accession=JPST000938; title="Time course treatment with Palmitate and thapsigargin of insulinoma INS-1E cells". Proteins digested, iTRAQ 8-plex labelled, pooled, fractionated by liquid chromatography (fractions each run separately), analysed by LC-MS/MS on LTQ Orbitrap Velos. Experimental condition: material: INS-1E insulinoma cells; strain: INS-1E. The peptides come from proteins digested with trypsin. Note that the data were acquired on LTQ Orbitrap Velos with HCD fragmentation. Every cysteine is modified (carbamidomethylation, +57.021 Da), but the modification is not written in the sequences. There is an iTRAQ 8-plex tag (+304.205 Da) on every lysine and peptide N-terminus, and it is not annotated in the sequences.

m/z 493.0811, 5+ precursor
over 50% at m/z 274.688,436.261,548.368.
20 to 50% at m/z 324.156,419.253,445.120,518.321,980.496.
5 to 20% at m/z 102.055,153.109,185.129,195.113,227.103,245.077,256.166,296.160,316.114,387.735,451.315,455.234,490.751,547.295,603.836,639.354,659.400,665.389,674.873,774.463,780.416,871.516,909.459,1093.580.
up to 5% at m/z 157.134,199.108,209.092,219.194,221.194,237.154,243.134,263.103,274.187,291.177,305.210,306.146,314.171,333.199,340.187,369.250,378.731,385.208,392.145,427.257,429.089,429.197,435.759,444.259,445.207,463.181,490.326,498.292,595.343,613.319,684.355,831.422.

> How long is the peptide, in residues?
The peptide is 17 residues long.

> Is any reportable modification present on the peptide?
None.

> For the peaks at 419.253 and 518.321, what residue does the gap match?
The step is 99.068; valine (V) has residue mass 99.068 and matches it.

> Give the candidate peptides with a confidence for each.
NVFDEAILAALEPPEPK - firm, 99%

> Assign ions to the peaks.
y5++	436.261
y2++	274.688
y2	548.368
b1	419.253
b2	518.321
b6	980.496
int EPP	324.156
y1	451.315
y5	871.516
b7	1093.580
int EP	227.103
b5	909.459
y4	774.463
b3	665.389
immonium E	102.055
int DE	245.077
b4	780.416
int PP	195.113
y4++	387.735
int DEA	316.114
int AI	185.129
int EAI-H2O	296.160
y3-H2O	659.400
int LAA	256.166
y5-H2O++	427.257
int EP-CO	199.108
int FD	263.103
a2	490.326
int AALE	385.208
int LE	243.134
int DEAI	429.197
int AI-CO	157.134
intact tag	305.210
int EAI	314.171
int LEP	340.187
int EP-H2O	209.092
int FDE	392.145
int FDEA	463.181
int AILA	369.250
y4-H2O++	378.731
int EPP-H2O	306.146

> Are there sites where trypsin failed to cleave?
No site was missed.